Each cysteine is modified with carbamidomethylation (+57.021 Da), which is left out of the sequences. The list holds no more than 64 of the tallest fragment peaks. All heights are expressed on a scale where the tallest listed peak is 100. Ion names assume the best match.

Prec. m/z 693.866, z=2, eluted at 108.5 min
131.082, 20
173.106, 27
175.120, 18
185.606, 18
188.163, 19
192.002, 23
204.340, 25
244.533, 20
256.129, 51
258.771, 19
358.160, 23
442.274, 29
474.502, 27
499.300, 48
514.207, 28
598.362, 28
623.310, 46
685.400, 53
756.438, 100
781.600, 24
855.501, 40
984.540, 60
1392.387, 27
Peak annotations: {"175.120": "y1", "442.274": "y4", "499.300": "y5", "598.362": "y6", "685.400": "y7", "756.438": "y8", "855.501": "y9", "984.540": "y10", "256.129": "b3-H2O", "514.207": "b5-H2O", "358.160": "int. VEE"}
Possible identities:
  SSVEEVASVGPGIR [99%]
Elemental formula: C58H99N17O22; Cleavages seen: 8 of 13; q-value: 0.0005; Observed mass: 1385.717 Da; Stretches of unproven order: S1-E4, P11-I13

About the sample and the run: The sample analysed here came from Physcomitrium patens. The sample: material: protonema; treatment: low light; mixed genotypes: wild type background (plastid roGFP2 sensor line) and gr1 knockout. Proteolytic enzyme: trypsin. The peptide ions were fragmented by HCD; the mass spectrometer was Q Exactive.